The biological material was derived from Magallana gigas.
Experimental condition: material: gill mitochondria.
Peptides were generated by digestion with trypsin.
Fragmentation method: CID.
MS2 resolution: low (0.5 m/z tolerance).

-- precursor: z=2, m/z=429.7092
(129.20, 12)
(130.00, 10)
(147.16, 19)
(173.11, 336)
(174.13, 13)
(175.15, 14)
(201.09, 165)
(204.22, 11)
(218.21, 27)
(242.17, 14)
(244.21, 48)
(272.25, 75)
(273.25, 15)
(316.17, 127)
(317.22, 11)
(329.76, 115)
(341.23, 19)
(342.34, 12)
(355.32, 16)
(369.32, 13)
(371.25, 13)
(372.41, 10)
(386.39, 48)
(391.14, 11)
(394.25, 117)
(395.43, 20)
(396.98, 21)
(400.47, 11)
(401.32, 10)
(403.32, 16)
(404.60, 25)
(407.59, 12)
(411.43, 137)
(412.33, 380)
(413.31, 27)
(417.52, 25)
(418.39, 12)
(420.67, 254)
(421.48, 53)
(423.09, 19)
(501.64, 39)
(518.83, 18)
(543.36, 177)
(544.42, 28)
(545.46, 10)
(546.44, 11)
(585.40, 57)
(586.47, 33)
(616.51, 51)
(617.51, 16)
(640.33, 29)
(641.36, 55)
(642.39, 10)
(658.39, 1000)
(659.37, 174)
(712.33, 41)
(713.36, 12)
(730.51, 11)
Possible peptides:
* SLDMGHAK 99%
Molecular formula: C35H59N11O12S
Precursor error: -3.1 ppm
Intensity explained: 78%
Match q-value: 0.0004
Measured neutral mass: 857.404 Da
Ion assignments: 173.11 a2 | 201.09 b2 | 218.21 y2 | 272.25 y5^2+ | 316.17 b3 | 329.76 y6^2+ | 386.39 y7^2+ | 394.25 y4-H2O | 395.43 y4-H2O isotope | 412.33 y4 | 413.31 y4 isotope | 420.67 precursor-H2O^2+ | 543.36 y5 | 544.42 y5 isotope | 640.33 y6-H2O | 658.39 y6 | 659.37 y6 isotope | 712.33 b7 | 713.36 b7 isotope